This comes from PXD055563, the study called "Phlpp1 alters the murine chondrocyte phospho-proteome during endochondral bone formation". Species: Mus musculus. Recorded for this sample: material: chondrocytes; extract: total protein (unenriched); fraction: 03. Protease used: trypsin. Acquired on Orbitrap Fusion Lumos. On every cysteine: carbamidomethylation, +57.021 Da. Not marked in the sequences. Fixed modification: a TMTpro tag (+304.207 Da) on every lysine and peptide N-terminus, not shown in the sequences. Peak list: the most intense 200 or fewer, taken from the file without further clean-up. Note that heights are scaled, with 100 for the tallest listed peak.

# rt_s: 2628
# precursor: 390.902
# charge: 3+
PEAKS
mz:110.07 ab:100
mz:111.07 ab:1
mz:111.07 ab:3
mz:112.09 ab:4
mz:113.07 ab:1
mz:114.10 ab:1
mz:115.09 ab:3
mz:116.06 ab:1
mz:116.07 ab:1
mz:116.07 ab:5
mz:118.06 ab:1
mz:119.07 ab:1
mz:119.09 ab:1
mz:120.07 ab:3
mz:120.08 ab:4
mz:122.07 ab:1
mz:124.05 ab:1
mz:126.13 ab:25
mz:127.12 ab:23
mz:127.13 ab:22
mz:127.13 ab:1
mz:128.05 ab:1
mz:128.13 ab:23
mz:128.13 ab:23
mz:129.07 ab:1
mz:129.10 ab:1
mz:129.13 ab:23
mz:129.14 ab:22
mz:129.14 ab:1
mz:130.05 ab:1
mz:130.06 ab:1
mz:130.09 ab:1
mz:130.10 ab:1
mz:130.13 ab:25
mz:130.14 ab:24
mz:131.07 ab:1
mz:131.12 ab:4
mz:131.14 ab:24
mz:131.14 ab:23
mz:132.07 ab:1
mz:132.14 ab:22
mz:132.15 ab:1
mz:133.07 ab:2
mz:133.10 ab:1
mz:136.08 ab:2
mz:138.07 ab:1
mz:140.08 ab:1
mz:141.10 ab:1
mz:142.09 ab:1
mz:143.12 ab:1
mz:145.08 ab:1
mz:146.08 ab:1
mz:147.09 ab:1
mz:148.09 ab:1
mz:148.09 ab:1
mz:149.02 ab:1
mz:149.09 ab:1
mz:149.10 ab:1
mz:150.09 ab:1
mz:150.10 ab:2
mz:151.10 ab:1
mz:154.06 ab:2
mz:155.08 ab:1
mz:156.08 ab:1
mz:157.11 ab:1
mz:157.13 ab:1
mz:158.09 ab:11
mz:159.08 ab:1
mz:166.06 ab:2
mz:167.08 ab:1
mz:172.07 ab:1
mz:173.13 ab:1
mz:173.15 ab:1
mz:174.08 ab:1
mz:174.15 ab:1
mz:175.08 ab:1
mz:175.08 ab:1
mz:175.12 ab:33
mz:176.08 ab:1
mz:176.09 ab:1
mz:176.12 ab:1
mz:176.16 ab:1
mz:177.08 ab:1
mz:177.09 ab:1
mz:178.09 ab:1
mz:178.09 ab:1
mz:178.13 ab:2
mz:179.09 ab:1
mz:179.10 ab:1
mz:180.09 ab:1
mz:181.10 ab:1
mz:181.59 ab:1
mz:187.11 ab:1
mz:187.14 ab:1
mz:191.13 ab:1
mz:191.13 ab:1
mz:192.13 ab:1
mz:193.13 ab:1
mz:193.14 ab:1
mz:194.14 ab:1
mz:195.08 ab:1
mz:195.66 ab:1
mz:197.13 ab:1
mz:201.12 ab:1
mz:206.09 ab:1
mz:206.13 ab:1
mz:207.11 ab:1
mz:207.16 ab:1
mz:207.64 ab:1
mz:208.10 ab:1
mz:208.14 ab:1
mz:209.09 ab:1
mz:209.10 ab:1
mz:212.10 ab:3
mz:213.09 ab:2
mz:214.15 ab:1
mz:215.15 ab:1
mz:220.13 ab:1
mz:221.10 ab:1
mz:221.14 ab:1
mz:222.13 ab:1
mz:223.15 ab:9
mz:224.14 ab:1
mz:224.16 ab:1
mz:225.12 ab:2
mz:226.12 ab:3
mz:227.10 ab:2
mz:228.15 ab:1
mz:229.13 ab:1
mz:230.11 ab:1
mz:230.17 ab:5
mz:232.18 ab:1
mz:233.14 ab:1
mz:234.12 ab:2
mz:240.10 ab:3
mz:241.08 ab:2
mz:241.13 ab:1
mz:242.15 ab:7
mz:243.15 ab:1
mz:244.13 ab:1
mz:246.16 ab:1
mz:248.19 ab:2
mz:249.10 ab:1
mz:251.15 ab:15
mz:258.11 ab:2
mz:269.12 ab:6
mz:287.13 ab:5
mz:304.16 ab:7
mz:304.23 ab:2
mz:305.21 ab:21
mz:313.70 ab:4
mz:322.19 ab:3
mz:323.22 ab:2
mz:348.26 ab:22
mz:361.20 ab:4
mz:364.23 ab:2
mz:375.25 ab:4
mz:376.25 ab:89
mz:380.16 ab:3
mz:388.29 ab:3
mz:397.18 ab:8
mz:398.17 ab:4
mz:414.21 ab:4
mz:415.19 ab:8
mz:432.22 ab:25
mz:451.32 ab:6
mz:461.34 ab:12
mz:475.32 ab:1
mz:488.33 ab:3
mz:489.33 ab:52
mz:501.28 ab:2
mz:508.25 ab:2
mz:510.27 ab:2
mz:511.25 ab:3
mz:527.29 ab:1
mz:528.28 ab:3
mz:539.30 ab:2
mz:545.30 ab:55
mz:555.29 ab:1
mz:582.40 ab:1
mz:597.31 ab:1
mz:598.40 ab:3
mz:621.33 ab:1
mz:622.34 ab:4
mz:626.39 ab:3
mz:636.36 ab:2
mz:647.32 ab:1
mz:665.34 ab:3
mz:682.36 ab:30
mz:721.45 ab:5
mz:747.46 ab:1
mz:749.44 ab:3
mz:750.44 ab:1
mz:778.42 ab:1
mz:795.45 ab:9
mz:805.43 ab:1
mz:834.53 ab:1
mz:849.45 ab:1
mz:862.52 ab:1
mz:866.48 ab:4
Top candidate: ALHLQER (highly likely)
Modifications: only the fixed ones
Molecular formula: C45[13C]7H88N14[15N]2O14
Intensity explained: 81%
Cleavages seen: 6 of 6
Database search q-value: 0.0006
Peak assignments: 110.07 H immonium, 376.25 b1, 545.30 y4, 489.33 b2, 175.12 y1, 682.36 y5, 130.13 reporter ion, 432.22 y3, 126.13 reporter ion, 131.14 reporter ion, 130.14 reporter ion, 127.12 reporter ion, 128.13 reporter ion, 131.14 reporter ion, 129.13 reporter ion, 128.13 reporter ion, 127.13 reporter ion, 348.26 a1, 132.14 reporter ion, 129.14 reporter ion, 305.21 cleaved tag, 251.15 int LH, 461.34 a2, 158.09 y1-NH3, 795.45 y6, 223.15 int LH-CO, 415.19 y3-NH3, 242.15 int LQ, 304.16 y2, 287.13 y2-NH3, 414.21 y3-H2O, 313.70 b3++, 112.09 R-NH3 immonium, 528.28 y4-NH3, 665.34 y5-NH3, 626.39 b3, 240.10 int QE-H2O, 111.07 H immonium isotope, 598.40 a3, 258.11 int QE, 364.23 int LHL, 508.25 int HLQE, 230.11 int QE-CO, 157.11 y1-H2O, 176.12 y1 isotope, 527.29 y4-H2O, 224.16 int LH-CO isotope, 778.42 y6-NH3, 214.15 int LQ-CO, 132.15 reporter ion, 129.14 reporter ion, 127.13 reporter ion, 243.15 int LQ isotope